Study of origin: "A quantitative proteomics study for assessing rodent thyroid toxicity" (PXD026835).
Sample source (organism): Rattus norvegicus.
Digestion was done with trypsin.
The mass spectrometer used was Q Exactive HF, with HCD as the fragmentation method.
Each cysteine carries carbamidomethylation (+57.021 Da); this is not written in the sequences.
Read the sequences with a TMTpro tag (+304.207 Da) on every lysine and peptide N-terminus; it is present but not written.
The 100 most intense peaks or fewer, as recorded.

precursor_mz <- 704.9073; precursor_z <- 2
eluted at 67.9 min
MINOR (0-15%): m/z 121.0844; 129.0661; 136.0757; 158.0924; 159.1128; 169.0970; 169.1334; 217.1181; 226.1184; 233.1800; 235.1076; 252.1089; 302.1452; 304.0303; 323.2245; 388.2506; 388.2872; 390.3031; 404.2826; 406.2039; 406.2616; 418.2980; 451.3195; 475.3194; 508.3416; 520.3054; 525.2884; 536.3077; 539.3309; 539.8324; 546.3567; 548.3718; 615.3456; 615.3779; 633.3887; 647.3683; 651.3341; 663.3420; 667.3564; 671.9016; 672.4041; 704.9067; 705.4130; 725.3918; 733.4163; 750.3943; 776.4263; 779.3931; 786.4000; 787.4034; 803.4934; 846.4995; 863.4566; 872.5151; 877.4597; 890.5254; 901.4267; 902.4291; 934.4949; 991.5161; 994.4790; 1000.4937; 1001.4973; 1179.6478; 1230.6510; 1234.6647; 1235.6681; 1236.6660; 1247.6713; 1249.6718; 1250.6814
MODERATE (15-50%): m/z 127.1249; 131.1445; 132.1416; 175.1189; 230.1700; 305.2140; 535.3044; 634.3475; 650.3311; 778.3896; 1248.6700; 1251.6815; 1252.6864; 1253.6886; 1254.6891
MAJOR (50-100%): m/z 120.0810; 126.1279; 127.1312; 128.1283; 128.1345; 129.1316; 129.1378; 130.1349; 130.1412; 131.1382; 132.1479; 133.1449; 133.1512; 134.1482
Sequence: LGASLGSLSSGR [high, 99%]
Modified residues: only the fixed ones
Monoisotopic mass: 1407.8006 Da
Cleavages seen: 9 of 11
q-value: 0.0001
Protein: Peroxisomal acyl-coenzyme A oxidase 3 (Acox3, Q63448)
Location: 297-308
Protein's organism: Rattus norvegicus
Neutral mass: 1407.800 Da
Residues the ladder does not order: S9-G11
Identified fragments: 126.13 tag reporter; 127.12 tag reporter; 127.13 tag reporter; 128.13 tag reporter; 128.13 tag reporter; 129.13 tag reporter; 129.14 tag reporter; 130.13 tag reporter; 130.14 tag reporter; 131.14 tag reporter; 131.14 tag reporter; 132.14 tag reporter; 132.15 tag reporter; 133.14 tag reporter; 133.15 tag reporter; 134.15 tag reporter; 158.09 y1-NH3+; 175.12 y1+; 302.15 y3-NH3+; 305.21 cleaved tag; 390.30 a1+; 406.20 y4+; 418.30 b1+; 475.32 b2+; 546.36 b3+; 615.38 b4-H2O+; 633.39 b4+; 663.34 y7+; 704.91 prec++; 705.41 prec++ isotope; 776.43 y8+; 803.49 b6+; 863.46 y9+; 872.52 b7-H2O+; 890.53 b7+; 934.49 y10+; 991.52 y11+